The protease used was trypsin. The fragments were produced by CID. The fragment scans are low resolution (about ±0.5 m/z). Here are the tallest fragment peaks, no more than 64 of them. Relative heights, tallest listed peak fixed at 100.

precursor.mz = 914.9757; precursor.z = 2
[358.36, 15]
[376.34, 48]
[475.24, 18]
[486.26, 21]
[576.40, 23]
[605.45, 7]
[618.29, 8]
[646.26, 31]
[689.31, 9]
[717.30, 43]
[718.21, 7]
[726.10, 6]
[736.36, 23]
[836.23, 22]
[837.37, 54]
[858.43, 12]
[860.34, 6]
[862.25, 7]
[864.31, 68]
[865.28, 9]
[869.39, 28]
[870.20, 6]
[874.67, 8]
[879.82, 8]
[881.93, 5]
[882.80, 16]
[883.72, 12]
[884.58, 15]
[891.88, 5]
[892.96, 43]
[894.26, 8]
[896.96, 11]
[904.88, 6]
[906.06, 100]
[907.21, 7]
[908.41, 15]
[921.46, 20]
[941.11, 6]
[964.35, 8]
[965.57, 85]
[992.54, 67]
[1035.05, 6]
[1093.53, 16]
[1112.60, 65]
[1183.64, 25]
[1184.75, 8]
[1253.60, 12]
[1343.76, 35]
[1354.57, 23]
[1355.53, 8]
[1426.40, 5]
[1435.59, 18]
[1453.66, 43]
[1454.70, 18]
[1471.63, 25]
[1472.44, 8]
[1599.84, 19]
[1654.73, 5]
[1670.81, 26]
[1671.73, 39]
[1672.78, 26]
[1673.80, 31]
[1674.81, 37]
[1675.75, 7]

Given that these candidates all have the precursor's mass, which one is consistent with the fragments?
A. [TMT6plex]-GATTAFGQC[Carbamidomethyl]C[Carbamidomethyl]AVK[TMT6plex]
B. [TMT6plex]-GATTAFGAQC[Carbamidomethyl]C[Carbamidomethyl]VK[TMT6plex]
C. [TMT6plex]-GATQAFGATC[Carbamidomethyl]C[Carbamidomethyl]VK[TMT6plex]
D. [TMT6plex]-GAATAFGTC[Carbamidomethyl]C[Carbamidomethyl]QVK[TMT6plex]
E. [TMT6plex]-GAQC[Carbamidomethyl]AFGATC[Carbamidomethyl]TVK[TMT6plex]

The answer is [TMT6plex]-GAQC[Carbamidomethyl]AFGATC[Carbamidomethyl]TVK[TMT6plex], option E.

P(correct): 99%
Fragment annotation:
  358.36 b2 or y1-H2O
  376.34 y1
  475.24 y2
  486.26 b3
  576.40 y3
  618.29 a4
  646.26 b4
  689.31 a5
  717.30 b5
  718.21 b5 iso1
  736.36 y4
  837.37 y5
  864.31 b6
  865.28 b6 iso1
  906.06 prec-H2O++
  908.41 y6
  921.46 b7
  965.57 y7
  992.54 b8
  1093.53 b9
  1112.60 y8
  1183.64 y9
  1184.75 y9 iso1
  1253.60 b10
  1343.76 y10
  1354.57 b11
  1355.53 b11 iso1
  1435.59 b12-H2O
  1453.66 b12
  1471.63 y11
  1472.44 y11 iso1